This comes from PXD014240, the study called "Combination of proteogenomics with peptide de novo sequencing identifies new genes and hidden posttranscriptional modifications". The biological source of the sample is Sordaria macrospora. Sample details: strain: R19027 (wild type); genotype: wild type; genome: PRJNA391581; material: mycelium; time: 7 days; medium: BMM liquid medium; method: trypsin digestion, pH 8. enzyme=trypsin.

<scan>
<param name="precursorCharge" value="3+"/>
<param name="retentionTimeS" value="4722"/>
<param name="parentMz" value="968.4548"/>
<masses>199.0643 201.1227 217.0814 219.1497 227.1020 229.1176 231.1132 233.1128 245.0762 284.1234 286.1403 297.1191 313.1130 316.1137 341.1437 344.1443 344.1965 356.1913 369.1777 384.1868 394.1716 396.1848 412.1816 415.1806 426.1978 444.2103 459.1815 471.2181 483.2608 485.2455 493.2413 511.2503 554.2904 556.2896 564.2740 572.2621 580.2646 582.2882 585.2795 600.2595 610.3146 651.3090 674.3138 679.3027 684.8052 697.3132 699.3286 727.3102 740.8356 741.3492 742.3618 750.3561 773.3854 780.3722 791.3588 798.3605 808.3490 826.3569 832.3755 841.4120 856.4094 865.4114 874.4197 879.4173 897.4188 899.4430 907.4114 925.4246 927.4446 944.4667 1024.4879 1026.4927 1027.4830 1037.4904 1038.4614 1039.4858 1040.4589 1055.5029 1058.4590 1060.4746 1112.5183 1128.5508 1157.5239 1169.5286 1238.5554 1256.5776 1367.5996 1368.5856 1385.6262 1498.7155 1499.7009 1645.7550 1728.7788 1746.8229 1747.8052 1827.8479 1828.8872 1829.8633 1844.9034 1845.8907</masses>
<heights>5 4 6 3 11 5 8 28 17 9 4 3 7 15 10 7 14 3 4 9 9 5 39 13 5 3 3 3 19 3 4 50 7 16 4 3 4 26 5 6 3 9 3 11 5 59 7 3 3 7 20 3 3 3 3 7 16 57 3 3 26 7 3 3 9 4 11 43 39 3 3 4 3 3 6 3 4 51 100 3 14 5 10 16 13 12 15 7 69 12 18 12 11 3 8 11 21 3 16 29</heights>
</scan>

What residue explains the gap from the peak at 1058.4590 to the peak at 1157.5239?
Taking the difference yields 99.0649, in agreement with valine (V), residue mass 99.0684.

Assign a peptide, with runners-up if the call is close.
FVTHAWNAQGGSELFTVPEGGAVADEVD
ID confidence: very high

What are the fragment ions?
- 1058.4590: y(11)
- 1385.6262: b(13)
- 1055.5029: b(9)
- 511.2503: int PEGGAV
- 412.1816: int PEGGA
- 927.4446: b(8)
- 1845.8907: b(17)
- 233.1128: y(2)
- 856.4094: b(7)
- 1828.8872: b(17)-NH3
- 742.3618: b(6)
- 245.0762: int DE
- 1169.5286: b(11)
- 556.2896: b(5)
- 1367.5996: b(13)-H2O
- 316.1137: int ADE
- 1112.5183: b(10)
- 1238.5554: b(12)-H2O
- 415.1806: int VADE
- 1645.7550: b(15)
- 1256.5776: b(12)
- 1498.7155: b(14)
- 227.1020: int PE
- 1827.8479: b(17)-H2O
- 1728.7788: b(16)-H2O
- 1157.5239: y(12)
- 341.1437: int PEGG
- 284.1234: int PEG
- 741.3492: b(14)-NH3²⁺
- 865.4114: b(16)-NH3²⁺
- 344.1443: y(3)-H2O
- 1368.5856: b(13)-NH3
- 217.0814: int SE
- 1038.4614: b(9)-NH3
- 229.1176: int EV
- 585.2795: b(11)²⁺
- 684.8052: b(13)-NH3²⁺
- 286.1403: int VAD
- 201.1227: int VT
- 1040.4589: y(11)-H2O
- 1027.4830: b(19)-H2O²⁺
- 1746.8229: b(16)
- 832.3755: y(9)
- 485.2455: b(4)
- 219.1497: a(2)
- 1037.4904: b(9)-H2O

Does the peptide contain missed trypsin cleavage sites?
No missed cleavages.

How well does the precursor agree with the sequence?
Error +0.6 ppm vs. calculated m/z 968.4543.

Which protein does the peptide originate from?
Thioesterase domain-containing protein (SMACR_00732, A0A8S9A1E1), residues 142 to 169.